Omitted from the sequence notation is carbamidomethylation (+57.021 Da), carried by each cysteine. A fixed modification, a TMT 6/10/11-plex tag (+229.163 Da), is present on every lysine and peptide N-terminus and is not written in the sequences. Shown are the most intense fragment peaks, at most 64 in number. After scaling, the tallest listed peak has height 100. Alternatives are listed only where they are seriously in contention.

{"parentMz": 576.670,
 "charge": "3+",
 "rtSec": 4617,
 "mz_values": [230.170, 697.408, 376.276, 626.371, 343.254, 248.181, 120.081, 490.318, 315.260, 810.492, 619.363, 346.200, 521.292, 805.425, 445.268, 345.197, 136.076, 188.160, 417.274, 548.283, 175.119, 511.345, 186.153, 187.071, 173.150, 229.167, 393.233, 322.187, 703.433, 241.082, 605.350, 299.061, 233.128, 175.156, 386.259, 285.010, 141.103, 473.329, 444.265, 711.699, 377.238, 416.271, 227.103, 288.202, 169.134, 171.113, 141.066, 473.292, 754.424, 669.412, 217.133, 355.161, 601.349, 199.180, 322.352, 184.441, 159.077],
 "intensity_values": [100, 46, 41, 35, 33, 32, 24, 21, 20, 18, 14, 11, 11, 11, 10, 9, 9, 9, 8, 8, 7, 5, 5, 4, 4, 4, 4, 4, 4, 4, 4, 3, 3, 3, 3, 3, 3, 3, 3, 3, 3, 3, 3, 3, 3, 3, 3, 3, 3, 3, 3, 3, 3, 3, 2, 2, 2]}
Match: LPAN(deam)ALLGEENK (99%)
Chemical formula: C71[13C]8H132N16[15N]2O24
Calculated monoisotopic mass: 1726.9871 Da
Backbone bonds with an ion: 9 of 11
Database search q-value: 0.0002
Source protein: Long-chain specific acyl-CoA dehydrogenase, mitochondrial (Acadl, P51174)
Location: 268-279
Organism: Mus musculus
Stretches of unproven order: P2-A3, G8-E9
What each peak is:
- 159.08: AN(deam)-CO internal
- 171.11: LG internal
- 187.07: AN(deam) internal
- 230.17: cleaved tag
- 315.26: a1
- 343.25: b1
- 355.16: PAN(deam)A internal
- 376.28: y1
- 473.29: y2-NH3
- 490.32: y2
- 511.35: b3
- 601.35: y3-H2O
- 619.36: y3
- 626.37: b4
- 669.41: a5
- 697.41: b5
- 805.43: y5
- 810.49: b6

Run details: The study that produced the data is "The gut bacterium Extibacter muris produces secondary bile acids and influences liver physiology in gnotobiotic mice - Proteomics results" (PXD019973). The biological material was derived from Mus musculus. Sample details: material: liver. Protein cleavage by trypsin. The instrument used was Q Exactive HF.